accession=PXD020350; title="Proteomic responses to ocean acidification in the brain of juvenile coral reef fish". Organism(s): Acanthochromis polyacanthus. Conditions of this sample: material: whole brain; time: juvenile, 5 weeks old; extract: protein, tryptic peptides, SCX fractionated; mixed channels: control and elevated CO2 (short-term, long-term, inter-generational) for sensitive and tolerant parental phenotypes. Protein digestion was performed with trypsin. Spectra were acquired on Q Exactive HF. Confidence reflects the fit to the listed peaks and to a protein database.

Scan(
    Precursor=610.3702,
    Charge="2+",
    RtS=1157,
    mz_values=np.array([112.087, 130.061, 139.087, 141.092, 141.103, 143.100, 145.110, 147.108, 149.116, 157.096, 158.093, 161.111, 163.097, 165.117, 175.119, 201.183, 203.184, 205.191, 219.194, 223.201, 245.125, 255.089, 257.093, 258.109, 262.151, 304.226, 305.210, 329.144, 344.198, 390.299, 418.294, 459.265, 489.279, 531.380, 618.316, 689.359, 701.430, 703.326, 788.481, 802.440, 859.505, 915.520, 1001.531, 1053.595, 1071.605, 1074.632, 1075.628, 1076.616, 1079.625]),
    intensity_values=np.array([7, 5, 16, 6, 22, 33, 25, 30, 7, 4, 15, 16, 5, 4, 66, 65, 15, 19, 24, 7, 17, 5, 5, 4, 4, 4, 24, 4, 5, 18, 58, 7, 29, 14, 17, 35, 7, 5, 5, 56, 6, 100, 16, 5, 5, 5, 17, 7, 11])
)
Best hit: [iTRAQ8plex]-LIAEGAVSR
Estimated probability: 99%
Modified residues: an iTRAQ 8-plex tag on the N-terminus
Chemical formula: C46[13C]7H94N15[15N]O16
Theoretical neutral mass: 1218.7239 Da
Precursor error: +1.6 ppm
Share of listed intensity explained: 43%
Bonds covered: 7 of 8
Species: Acanthochromis polyacanthus
Measured neutral mass: 1218.726 Da
Order not shown by the fragments: A6-V7
Ions assigned: 175.119 [y1]; 418.294 [b1]; 802.440 [y8]; 689.359 [y7]; 489.279 [y5]; 305.210 [cleaved tag]; 390.299 [a1]; 245.125 [y2-NH3]; 618.316 [y6]; 158.093 [y1-NH3]; 531.380 [b2]; 112.087 [Imm-R-NH3]; 788.481 [b5]; 344.198 [y3-NH3]; 329.144 [int(AEGA)]; 258.109 [int(AEG)]; 262.151 [y2]